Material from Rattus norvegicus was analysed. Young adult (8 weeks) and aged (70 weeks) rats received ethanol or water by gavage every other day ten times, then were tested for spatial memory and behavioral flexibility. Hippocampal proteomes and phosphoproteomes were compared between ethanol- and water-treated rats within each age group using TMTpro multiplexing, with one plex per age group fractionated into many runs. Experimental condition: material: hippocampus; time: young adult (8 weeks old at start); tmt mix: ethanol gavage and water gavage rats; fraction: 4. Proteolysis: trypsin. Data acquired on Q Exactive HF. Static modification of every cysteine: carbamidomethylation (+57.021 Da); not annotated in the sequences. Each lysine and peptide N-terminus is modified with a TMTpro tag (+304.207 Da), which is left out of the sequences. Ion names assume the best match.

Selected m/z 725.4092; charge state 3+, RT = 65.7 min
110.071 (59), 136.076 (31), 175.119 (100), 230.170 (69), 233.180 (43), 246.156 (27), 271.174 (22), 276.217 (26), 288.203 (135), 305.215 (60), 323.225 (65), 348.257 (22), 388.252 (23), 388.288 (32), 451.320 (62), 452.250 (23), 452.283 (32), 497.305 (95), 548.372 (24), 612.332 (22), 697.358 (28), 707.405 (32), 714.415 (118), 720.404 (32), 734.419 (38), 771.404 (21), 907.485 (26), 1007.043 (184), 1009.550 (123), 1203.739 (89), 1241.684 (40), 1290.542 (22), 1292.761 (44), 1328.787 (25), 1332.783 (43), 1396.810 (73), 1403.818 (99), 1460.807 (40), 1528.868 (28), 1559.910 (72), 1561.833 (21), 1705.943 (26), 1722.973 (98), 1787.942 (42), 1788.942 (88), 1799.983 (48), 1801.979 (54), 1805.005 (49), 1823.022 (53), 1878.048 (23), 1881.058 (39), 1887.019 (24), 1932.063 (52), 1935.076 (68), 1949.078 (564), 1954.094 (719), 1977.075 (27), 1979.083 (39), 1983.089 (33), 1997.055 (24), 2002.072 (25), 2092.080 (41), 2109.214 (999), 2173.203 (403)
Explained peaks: 175.119 -> y1 +R | 288.203 -> y2 +L | 714.415 -> y6 | 1203.739 -> y8 +GK | 1332.783 -> y9 +E | 1403.818 -> y10 +A | 1559.910 -> y12 +GV | 1722.973 -> y13 +Y | 452.250 -> b1 +M(ox) | 771.404 -> b4 +YGV | 1460.807 -> b8 | 1887.019 -> b12 | 271.174 -> y2-NH3 | 1705.943 -> y13-NH3 | 707.405 -> b4-CH4SO | 907.485 -> b6-CH4SO | 1396.810 -> b8-CH4SO | 1823.022 -> b12-CH4SO | 1983.089 -> b13-NH3 | 136.076 -> Imm-Y | 305.215 -> tag ion
Top candidate: M(ox)YGVAEGKPLSELR
ID confidence: 0.99
Chemical formula: C84[13C]14H162N20[15N]4O28S
Precursor error: -0.2 ppm
Bond coverage: 8 of 13
From protein: Fructose-2,6-bisphosphatase TIGAR (Tigar, A0A0G2K8S8)
Precursor neutral mass: 2173.206 Da